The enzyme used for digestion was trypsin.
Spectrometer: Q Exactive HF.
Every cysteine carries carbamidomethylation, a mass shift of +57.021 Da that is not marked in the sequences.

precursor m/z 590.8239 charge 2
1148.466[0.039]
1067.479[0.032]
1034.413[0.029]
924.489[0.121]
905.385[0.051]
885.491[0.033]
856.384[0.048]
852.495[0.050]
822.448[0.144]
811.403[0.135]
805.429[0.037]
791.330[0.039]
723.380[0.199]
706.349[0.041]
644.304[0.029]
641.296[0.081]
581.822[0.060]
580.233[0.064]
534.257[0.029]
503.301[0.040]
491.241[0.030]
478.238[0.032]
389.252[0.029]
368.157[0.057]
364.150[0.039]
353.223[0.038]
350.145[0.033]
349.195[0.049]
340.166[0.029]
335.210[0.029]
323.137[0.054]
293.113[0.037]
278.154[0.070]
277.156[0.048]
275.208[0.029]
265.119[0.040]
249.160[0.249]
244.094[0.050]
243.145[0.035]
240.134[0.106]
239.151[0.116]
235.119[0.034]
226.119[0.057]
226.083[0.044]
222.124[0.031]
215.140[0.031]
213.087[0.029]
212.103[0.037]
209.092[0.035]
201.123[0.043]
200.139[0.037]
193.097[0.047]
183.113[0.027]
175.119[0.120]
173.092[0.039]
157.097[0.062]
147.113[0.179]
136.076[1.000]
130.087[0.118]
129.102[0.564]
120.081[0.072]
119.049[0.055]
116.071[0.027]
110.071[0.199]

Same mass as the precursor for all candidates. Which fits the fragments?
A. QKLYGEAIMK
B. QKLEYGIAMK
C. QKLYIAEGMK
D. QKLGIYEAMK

Option D, QKLGIYEAMK.

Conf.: almost certain, 99%
Peak assignments: imm(Y) = 136.08 | y1-H2O = 129.10 | y1 = 147.11 | y7 = 811.40 | y8 = 924.49 | y1-NH3 = 130.09 | b2-H2O = 239.15 | b2-NH3 = 240.13 | y5 = 641.30 | y2 = 278.15 | parent-H2O^2 = 581.82 | y3 = 349.20 | int YEA = 364.15 | b3-NH3 = 353.22 | b8-H2O = 885.49 | y4 = 478.24